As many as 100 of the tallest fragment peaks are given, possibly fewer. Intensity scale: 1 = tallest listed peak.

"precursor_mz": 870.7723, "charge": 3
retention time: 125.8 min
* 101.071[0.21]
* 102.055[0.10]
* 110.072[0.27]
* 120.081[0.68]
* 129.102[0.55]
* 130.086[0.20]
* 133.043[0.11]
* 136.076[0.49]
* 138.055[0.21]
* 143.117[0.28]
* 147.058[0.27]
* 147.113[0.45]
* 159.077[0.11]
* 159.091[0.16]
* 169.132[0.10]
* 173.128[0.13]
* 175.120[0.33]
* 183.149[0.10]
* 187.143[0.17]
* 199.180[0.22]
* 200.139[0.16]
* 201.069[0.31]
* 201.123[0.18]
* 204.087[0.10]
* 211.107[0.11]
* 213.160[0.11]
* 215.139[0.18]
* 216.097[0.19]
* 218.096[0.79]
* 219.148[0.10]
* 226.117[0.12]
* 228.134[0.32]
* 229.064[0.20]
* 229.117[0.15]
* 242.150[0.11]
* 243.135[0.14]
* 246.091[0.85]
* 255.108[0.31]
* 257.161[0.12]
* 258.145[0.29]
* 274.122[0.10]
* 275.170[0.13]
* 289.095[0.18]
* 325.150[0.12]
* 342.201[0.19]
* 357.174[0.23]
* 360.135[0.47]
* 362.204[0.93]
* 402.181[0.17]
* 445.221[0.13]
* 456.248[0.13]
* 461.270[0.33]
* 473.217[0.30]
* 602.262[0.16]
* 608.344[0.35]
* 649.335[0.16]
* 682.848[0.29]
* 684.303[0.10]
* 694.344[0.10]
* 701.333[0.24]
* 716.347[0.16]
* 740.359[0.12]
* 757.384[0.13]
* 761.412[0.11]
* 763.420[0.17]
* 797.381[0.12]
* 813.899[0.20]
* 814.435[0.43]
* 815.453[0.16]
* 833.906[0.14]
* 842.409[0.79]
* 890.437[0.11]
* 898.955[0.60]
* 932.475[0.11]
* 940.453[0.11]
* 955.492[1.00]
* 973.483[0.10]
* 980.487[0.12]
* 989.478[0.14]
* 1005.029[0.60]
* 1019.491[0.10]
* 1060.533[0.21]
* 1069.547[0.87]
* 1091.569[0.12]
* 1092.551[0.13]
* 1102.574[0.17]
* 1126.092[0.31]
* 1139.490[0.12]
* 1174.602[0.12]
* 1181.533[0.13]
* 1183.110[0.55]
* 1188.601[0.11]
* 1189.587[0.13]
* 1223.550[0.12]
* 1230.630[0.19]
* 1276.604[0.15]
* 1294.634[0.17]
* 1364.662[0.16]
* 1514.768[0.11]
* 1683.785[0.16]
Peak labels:
| m/z | ion |
|---|---|
| 147.113 | y1 |
| 275.170 | y2 |
| 362.204 | y3 |
| 461.270 | y4 |
| 608.344 | y5 |
| 682.848 | y12++ |
| 740.359 | y13++ |
| 813.899 | y14++ |
| 842.409 | y15++ |
| 898.955 | y16++ |
| 955.492 | y17++ |
| 1005.029 | y18++ |
| 1069.547 | y19++ |
| 1126.092 | y20++ |
| 1183.110 | y21++ |
| 246.091 | b2 |
| 360.135 | b3 |
| 473.217 | b4 |
| 602.262 | b5 |
| 701.333 | b6 |
| 129.102 | y1-H2O |
| 130.086 | y1-NH3 |
| 257.161 | y2-H2O |
| 258.145 | y2-NH3 |
| 932.475 | y8-NH3 |
| 833.906 | y15-NH3++ |
| 890.437 | y16-NH3++ |
| 1060.533 | y19-H2O++ |
| 1174.602 | y21-NH3++ |
| 684.303 | b6-NH3 |
| 797.381 | b7-NH3 |
| 218.096 | a2 |
| 445.221 | a4 |
| 200.139 | int. NL-CO |
| 201.123 | int. EV-CO |
| 211.107 | int. EV-H2O |
| 213.160 | int. VI |
| 215.139 | int. LE-CO |
| 216.097 | int. SQ |
| 228.134 | int. NL |
| 229.117 | int. EV |
| 243.135 | int. LE |
| 289.095 | int. C[+71.0371]N |
| 342.201 | int. LEV |
| 402.181 | int. C[+71.0371]NL |
| 456.248 | int. NLEV |
| 101.071 | imm. Q |
| 102.055 | imm. E |
| 120.081 | imm. F |
Sequence: AC[+71.0371]NLEVILGFDGSRDQNVFVSQK - 75%; else anything else - 25%
Precursor neutral mass: 2609.295 Da

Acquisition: Species of origin: Mus musculus. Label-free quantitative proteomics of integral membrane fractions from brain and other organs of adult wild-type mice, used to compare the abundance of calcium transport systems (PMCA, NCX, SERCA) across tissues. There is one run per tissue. Conditions of this sample: genotype: wild type; material: bladder; extract: integral membrane fraction (carbonate-extracted); time: adult. Proteins were subjected to digestion with trypsin.